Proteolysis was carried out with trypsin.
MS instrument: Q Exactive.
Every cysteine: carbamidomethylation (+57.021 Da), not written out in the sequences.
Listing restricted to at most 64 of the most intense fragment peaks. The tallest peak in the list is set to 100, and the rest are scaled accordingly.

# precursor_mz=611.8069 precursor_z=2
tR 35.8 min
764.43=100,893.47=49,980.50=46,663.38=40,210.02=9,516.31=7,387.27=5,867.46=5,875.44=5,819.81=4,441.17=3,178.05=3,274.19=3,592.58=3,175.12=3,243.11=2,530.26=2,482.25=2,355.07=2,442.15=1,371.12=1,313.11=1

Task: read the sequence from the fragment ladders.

The precursor, m/z 611.8069 with charge state 2+, has neutral mass 1221.599 Da.

Here is the y series, read from the C-terminus and starting from water plus a proton (19.018):
y1 175.12: +156.10 = R
y2 274.19: +99.07 = V
y3 387.27: +113.08 = L/I
y4 516.31: +129.04 = E
y5 663.38: +147.07 = F
y6 764.43: +101.05 = T
y7 893.47: +129.04 = E
y8 980.50: +87.03 = S
The last y ion falls 242.11 short of MH+, which corresponds to a gap that could be N + Q

What the steps support is [242.11 Da]SETFELVR; they leave the rest open. Read L as L or I.

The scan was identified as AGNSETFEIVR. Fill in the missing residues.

- AGN: calculated 242.102, observed 242.11
The peptide's calculated mass is 1221.599 Da.

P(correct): 0.99
Ion assignments: 175.12 (y1 +R), 274.19 (y2 +V), 387.27 (y3 +I), 516.31 (y4 +E), 663.38 (y5 +F), 764.43 (y6 +T), 893.47 (y7 +E), 980.50 (y8 +S), 243.11 (b3 +AGN), 482.25 (y8-17^2), 313.11 (b4-17), 441.17 (b5-18), 442.15 (b5-17)